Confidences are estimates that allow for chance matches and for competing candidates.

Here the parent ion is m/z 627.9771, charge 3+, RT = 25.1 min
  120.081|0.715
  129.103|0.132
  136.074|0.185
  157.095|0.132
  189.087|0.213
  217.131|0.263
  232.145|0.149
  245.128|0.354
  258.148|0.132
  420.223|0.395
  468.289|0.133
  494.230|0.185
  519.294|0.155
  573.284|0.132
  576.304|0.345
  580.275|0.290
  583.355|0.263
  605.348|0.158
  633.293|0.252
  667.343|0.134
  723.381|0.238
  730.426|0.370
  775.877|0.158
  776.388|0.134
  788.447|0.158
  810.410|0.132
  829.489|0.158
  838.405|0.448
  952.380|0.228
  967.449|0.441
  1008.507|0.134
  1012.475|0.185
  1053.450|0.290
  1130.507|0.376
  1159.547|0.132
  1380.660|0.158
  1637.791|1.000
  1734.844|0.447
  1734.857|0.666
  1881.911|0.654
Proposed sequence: FPSAVLHYEDFGVSTGR
Estimated confidence: 0.99
PTMs: none; Formula: C86H124N22O26; Monoisotopic mass: 1880.9057 Da; Precursor mass error: +2.0 ppm; Order taken from the database: A4-V5, L6-H7, S14-T15, G16-R17
Interpreted peaks:
| m/z | ion |
|---|---|
| 120.08 | F immonium |
| 136.07 | Y immonium |
| 189.09 | int ST |
| 217.13 | a_2+ |
| 232.15 | y_2+ |
| 245.13 | b_2+ |
| 420.22 | y_4+ |
| 519.29 | y_5+ |
| 576.30 | y_6+ |
| 580.28 | b_10++ |
| 723.38 | y_7+ |
| 775.88 | y_14++ |
| 810.41 | y_15-H2O++ |
| 838.41 | y_8+ |
| 967.45 | y_9+ |
| 1130.51 | y_10+ |
| 1159.55 | b_10+ |
| 1380.66 | y_12+ |
| 1637.79 | y_15+ |
| 1734.84 | y_16+ |
| 1881.91 | parent+ |

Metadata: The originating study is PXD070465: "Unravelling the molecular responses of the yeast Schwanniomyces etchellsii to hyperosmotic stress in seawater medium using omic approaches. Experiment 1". The sample: organism: Schwanniomyces etchellsii; strain: CECT 11406; material: yeast cells. The peptides come from proteins digested with trypsin. Mass spectrometer: TripleTOF 6600+.